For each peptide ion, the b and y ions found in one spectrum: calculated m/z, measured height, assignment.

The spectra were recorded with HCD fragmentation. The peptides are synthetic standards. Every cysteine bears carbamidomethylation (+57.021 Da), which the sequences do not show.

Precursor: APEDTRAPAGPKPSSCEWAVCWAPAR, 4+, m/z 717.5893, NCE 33
[
• ion at 169.097, 156 "b2"
• ion at 172.108, 30 "y3++"
• ion at 175.119, 241 "y1"
• ion at 298.140, 22 "b3"
• ion at 300.666, 32 "y5++"
• ion at 343.209, 486 "y3"
• ion at 380.682, 190 "y6++"
• ion at 413.167, 35 "b4"
• ion at 414.246, 564 "y4"
• ion at 430.216, 70 "y7++"
• ion at 430.226, 70 "b13+++"
• ion at 532.262, 42 "b11++"
• ion at 541.591, 27 "b16+++"
• ion at 584.605, 95 "b17+++"
• ion at 596.309, 56 "b12++"
• ion at 600.325, 712 "y5"
• ion at 623.295, 28 "y10++"
• ion at 646.632, 111 "b18+++"
• ion at 670.311, 214 "b19+++"
• ion at 670.315, 214 "b6"
• ion at 731.868, 84 "b15++"
• ion at 741.353, 131 "b7"
• ion at 760.356, 999 "y6"
• ion at 811.883, 79 "b16++"
• ion at 838.405, 54 "b8"
• ion at 842.383, 32 "b23+++"
• ion at 859.424, 556 "y7"
• ion at 876.404, 730 "b17++"
• ion at 909.442, 155 "b9"
• ion at 930.461, 243 "y8"
• ion at 966.464, 114 "b10"
• ion at 969.444, 145 "b18++"
• ion at 1004.963, 203 "b19++"
• ion at 1054.497, 75 "b20++"
• ion at 1134.512, 45 "b21++"
• ion at 1191.612, 74 "b12"
]

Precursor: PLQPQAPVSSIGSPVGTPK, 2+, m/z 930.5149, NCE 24
[
• ion at 147.113, 9 "y1"
• ion at 211.144, 129 "b2"
• ion at 244.166, 121 "y2"
• ion at 339.203, 999 "b3"
• ion at 345.213, 13 "y3"
• ion at 402.235, 33 "y4"
• ion at 436.255, 22 "b4"
• ion at 564.314, 78 "b5"
• ion at 598.356, 79 "y6"
• ion at 613.343, 26 "y13++"
• ion at 635.351, 363 "b6"
• ion at 648.862, 20 "y14++"
• ion at 685.388, 23 "y7"
• ion at 712.891, 4 "y15++"
• ion at 732.404, 5 "b7"
• ion at 742.409, 77 "y8"
• ion at 761.417, 651 "y16++"
• ion at 825.446, 189 "y17++"
• ion at 831.472, 35 "b8"
• ion at 855.493, 23 "y9"
• ion at 881.989, 9 "y18++"
• ion at 918.504, 13 "b9"
• ion at 942.525, 35 "y10"
• ion at 1005.536, 7 "b10"
• ion at 1029.557, 71 "y11"
• ion at 1118.620, 18 "b11"
• ion at 1128.626, 8 "y12"
• ion at 1175.642, 7 "b12"
• ion at 1225.679, 427 "y13"
• ion at 1262.674, 26 "b13"
• ion at 1296.716, 89 "y14"
• ion at 1424.774, 25 "y15"
• ion at 1458.795, 13 "b15"
• ion at 1521.827, 561 "y16"
• ion at 1616.864, 18 "b17"
• ion at 1649.886, 4 "y17"
]

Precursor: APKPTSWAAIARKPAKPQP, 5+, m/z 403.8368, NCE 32
[
• ion at 116.071, 999 "y1"
• ion at 169.097, 119 "b2"
• ion at 244.129, 193 "y2"
• ion at 297.192, 248 "b3"
• ion at 341.182, 328 "y3"
• ion at 420.224, 77 "b8++"
• ion at 495.293, 122 "b5"
• ion at 496.804, 232 "y9++"
• ion at 553.346, 383 "y10++"
• ion at 582.325, 120 "b6"
• ion at 588.864, 493 "y11++"
• ion at 616.360, 98 "y17+++"
• ion at 624.383, 654 "y12++"
• ion at 637.367, 71 "y6"
• ion at 768.404, 79 "b7"
• ion at 811.462, 82 "y15++"
]